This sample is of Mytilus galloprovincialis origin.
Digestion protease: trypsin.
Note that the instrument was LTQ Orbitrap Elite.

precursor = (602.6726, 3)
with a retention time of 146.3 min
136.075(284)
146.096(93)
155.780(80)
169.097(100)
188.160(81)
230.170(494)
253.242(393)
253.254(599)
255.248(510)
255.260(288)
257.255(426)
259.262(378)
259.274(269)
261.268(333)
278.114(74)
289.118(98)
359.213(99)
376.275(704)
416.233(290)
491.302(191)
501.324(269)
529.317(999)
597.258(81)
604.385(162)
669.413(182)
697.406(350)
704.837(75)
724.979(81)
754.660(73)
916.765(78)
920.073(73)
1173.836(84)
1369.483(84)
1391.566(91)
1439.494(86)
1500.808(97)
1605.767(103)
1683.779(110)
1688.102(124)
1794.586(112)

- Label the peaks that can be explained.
  y1 at 376.275, y2 at 491.302, y3 at 604.385, b1 at 359.213, b2 at 416.233, b3 at 529.317, b5 at 697.406, a3 at 501.324, a5 at 669.413, Imm-Y at 136.075, cleaved tag at 230.170

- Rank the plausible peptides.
  (tmt)-EGIPALDNYLDK(tmt)
Conf.: 0.99

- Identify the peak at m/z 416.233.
  m/z 416.233 = b2; the first 2 residues (EG), charge 1+.

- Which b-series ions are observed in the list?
  b1, b2, b3 and b5.